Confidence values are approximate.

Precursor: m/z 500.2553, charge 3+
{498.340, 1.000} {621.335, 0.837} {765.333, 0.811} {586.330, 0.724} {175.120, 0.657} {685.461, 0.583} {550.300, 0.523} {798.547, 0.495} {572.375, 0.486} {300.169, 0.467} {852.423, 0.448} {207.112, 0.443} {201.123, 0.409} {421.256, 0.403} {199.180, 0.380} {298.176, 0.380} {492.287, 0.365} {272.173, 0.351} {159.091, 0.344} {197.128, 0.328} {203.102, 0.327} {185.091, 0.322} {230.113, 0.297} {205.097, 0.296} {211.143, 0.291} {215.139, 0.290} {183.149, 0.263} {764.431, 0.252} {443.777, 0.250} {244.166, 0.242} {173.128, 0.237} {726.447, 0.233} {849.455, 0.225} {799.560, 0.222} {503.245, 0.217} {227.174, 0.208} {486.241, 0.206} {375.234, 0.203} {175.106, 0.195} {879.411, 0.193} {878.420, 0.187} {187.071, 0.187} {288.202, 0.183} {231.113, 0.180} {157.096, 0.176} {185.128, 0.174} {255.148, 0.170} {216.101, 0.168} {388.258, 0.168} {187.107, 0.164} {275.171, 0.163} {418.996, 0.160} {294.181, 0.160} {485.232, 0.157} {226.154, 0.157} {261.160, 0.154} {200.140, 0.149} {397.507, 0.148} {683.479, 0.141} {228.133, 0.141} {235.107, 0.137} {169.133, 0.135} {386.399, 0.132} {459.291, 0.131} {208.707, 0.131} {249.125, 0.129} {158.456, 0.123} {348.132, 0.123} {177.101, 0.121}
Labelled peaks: [(621.34, "y5"), (765.33, "b7"), (175.12, "y1"), (550.30, "y4"), (421.26, "y3"), (849.46, "y7"), (503.25, "b5"), (878.42, "b8"), (485.23, "b5-H2O")]
Suggested sequence: KGTDTFDIAEFVR
Reliability: confident, 99%
Calculated mass: 1497.7464 Da | Bond coverage: 7 of 12 | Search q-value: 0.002 | Residues the ladder does not order: K1-T5, F11-V12
Likely also present: TTLLLALAGK (2+, m/z 500.82): b2 203.10, y3 275.17, y4 388.26, y5 459.29, y6 572.38, y7 685.46, y8 798.55

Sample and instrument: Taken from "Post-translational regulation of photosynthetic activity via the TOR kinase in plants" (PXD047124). Source organism: Nicotiana benthamiana. Sample details: material: leaf; treatment: biotin labelling; time: 30 min; extract: streptavidin enrichment of biotinylated proteins. Enzyme: trypsin. For these measurements the instrument was Q Exactive and fragmentation was done by HCD.